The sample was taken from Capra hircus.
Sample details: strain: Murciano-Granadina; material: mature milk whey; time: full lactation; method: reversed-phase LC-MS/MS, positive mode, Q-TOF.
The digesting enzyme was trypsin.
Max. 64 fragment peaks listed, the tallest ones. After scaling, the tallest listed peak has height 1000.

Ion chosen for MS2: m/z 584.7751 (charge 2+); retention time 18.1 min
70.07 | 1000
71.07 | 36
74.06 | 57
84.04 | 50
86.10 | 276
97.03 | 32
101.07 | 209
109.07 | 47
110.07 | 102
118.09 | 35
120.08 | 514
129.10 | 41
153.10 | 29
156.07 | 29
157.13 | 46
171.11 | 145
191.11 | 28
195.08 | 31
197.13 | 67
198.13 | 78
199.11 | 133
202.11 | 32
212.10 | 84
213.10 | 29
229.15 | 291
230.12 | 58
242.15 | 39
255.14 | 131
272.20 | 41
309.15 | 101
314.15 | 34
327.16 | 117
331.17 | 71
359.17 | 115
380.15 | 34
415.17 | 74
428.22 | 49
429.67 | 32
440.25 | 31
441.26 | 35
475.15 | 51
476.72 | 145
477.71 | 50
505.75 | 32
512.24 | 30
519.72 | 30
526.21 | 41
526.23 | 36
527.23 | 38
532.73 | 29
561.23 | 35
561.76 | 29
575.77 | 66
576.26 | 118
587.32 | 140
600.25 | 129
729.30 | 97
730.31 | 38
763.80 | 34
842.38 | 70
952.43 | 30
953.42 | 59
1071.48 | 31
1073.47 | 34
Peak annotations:
118.09 → y1+ +V
255.14 → y2+ +H
415.17 → y3+ +C(+57.02)
600.25 → y5+ +GQ
729.30 → y6+ +E
842.38 → y7+ +L
1071.48 → y9+ +TQ
199.11 → b2+ +PT
327.16 → b3+ +Q
440.25 → b4+ +L
526.23 → b9++
526.21 → y4-NH3+
952.43 → y8-H2O+
476.72 → y8-H2O++
527.23 → y9-H2O++
309.15 → b3-H2O+
171.11 → a2+
575.77 → prec-H2O++
576.26 → prec-NH3++
70.07 → P immonium
74.06 → T immonium
84.04 → E-H2O immonium
86.10 → L/I immonium
101.07 → Q immonium
110.07 → H immonium
71.07 → P immonium M+1
Ranking: {"PTQLEGQC(+57.02)HV": "99%"}
Calculated monoisotopic mass: 1167.5343 Da; Error: +1.2 ppm; Explained intensity: 57%; Cleavages seen: 8 of 9; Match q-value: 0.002; Peptide ends: one end was not made by the enzyme